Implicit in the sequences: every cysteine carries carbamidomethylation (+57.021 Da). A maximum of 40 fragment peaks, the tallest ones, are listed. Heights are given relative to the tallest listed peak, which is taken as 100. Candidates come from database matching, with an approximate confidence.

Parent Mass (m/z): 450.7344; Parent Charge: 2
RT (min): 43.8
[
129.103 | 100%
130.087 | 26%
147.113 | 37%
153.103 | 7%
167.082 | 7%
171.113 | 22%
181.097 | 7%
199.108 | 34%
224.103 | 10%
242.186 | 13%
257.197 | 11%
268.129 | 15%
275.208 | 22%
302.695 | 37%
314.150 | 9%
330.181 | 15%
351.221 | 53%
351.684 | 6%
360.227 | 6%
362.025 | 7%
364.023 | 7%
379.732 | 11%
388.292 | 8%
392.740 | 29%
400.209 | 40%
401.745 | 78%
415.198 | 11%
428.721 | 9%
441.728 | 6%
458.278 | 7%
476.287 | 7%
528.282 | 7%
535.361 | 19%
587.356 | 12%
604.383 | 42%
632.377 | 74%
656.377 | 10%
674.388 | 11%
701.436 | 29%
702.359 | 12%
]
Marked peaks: 147.11 -> y1 +K, 275.21 -> y2 +K, 388.29 -> y3 +L, 535.36 -> y4 +F, 702.36 -> y5 +S[+79.9663], 351.68 -> y5^2+, 400.21 -> y6^2+ +P, 199.11 -> b2 +TP, 129.10 -> y1-H2O, 130.09 -> y1-NH3, 257.20 -> y2-H2O, 604.38 -> y5-H3PO4, 302.70 -> y5-H3PO4^2+, 701.44 -> y6-H3PO4, 351.22 -> y6-H3PO4^2+, 181.10 -> b2-H2O, 268.13 -> b3-H3PO4, 415.20 -> b4-H3PO4, 528.28 -> b5-H3PO4, 656.38 -> b6-H3PO4, 171.11 -> a2, 401.75 -> prec-H3PO4^2+, 441.73 -> prec-H2O^2+, 242.19 -> int(LK)
Call: TPS[+79.9663]FLKK
ID confidence: 0.98
Also possible: none close
Modifications: phosphorylation on S3; Theoretical neutral mass: 899.4518 Da; Precursor mass error: +2.7 ppm; Intensity explained: 74%; Bond coverage: 6 of 6; Order not shown by the fragments: none

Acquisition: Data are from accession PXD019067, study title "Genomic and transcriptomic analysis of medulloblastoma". The analysed material came from Mus musculus. Cleaved with trypsin. Spectra from LTQ Orbitrap Elite.